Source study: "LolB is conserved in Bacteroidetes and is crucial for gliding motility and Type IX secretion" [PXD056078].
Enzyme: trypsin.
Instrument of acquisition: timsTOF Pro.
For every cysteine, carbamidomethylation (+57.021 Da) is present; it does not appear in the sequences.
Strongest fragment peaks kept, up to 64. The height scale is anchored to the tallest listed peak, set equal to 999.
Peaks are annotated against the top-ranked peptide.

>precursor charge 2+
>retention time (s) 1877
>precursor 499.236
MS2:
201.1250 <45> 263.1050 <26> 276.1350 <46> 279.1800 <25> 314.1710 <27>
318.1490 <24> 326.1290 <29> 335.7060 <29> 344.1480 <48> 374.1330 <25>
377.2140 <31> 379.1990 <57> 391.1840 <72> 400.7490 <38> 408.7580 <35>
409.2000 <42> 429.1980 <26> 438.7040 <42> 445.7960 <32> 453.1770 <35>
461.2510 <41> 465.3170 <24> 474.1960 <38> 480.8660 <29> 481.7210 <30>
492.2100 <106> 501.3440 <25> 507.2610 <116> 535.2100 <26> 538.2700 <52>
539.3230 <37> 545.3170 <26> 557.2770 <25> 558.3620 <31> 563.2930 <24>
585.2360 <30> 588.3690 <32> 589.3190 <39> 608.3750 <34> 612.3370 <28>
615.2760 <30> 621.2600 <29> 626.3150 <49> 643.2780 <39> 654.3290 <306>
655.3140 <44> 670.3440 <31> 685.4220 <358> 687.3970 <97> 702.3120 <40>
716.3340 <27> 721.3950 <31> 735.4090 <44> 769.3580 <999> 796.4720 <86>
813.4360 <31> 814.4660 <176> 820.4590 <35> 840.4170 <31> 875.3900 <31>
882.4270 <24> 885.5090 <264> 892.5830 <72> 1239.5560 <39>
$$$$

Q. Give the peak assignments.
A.
379.1990 y3 +TMK
507.2610 y4 +Q
654.3290 y5 +F
769.3580 y6 +D
882.4270 y7 +L
344.1480 b3 +DLD
326.1290 b3-H2O
702.3120 b6-H2O
201.1250 a2
492.2100 internal-DFQT

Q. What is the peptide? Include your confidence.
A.
* DLDFQTMK [99%]

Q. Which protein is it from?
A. Type I restriction enzyme endonuclease subunit (Fjoh_4396, A5FBL4), residues 346 to 353.

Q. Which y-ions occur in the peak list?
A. y3, y4, y5, y6 and y7.